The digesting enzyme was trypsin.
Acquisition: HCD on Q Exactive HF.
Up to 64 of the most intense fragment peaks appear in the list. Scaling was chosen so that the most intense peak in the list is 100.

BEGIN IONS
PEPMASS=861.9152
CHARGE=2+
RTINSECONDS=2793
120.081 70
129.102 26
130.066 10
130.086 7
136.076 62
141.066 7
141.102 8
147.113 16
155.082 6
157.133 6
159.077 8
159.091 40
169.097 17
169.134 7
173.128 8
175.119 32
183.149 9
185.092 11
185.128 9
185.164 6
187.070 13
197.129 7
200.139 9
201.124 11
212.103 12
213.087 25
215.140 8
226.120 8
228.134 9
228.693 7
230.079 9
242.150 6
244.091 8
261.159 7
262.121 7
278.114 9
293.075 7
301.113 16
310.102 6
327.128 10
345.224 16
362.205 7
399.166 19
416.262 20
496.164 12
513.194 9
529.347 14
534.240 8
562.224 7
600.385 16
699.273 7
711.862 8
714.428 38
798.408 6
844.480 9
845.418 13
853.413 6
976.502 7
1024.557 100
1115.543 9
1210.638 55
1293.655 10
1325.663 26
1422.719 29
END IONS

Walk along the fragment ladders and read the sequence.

Given a precursor m/z of 861.9152 and a charge of 2+, the neutral mass equals 1721.816 Da.

For the y series, read from the C-terminus and start from water plus a proton (19.018):
y1 175.119: +156.101 = R
y3 345.224: +170.105 = possibly A + V, or G + L/I (order not shown)
y4 416.262: +71.038 = A
y5 529.347: +113.085 = L/I
y6 600.385: +71.038 = A
y7 714.428: +114.043 = N
y9 1024.557: +310.129 = possibly F + Y (order not shown)
y10 1210.638: +186.081 = W
y11 1325.663: +115.025 = D
y12 1422.719: +97.056 = P
From: last y ion; to: whole peptide (MH+); difference: 300.10 = possibly H + Y, or N + W (order not shown)

b-ion series, N-terminus onward, starting at 1.007 (a proton):
b(n) 187.070: +186.063 = possibly W, or A + D, or E + G (order not shown)
b(n) 301.113: +114.043 = N
b(n) 513.194: +212.081 = possibly D + P (order not shown)
b(n) 699.273: +186.079 = W

These singly charged ions give only part of the sequence: {186.063}NPDW{310.129}NALA{170.105}R. I and L are not distinguished.

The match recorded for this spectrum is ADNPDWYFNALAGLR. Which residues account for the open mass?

186.063 Da is AD, whose residues add up to 186.064.
310.129 Da is YF, whose residues add up to 310.132.
170.105 Da is GL, whose residues add up to 170.106.
Total: 1721.816 Da calculated, 1721.816 Da from the precursor.

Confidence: very strong, 99%
Matched peaks: {"y9": 1024.557, "imm. F": 120.081, "imm. Y": 136.076, "y10": 1210.638, "imm. W": 159.091, "y7": 714.428, "y1": 175.119, "y12": 1422.719, "y11": 1325.663, "int PD": 213.087, "y4": 416.262, "int PDW": 399.166, "y3": 345.224, "y6": 600.385, "b3": 301.113, "y5": 529.347, "b2": 187.070, "b5-NH3": 496.164, "int NP": 212.103, "int PD-CO": 185.092, "int DNP": 327.128, "int DN": 230.079, "b5": 513.194, "int AL": 185.128, "a2": 159.077, "y12^2": 711.862, "b6": 699.273, "int FN": 262.121, "int LAG": 242.150, "int AL-CO": 157.133}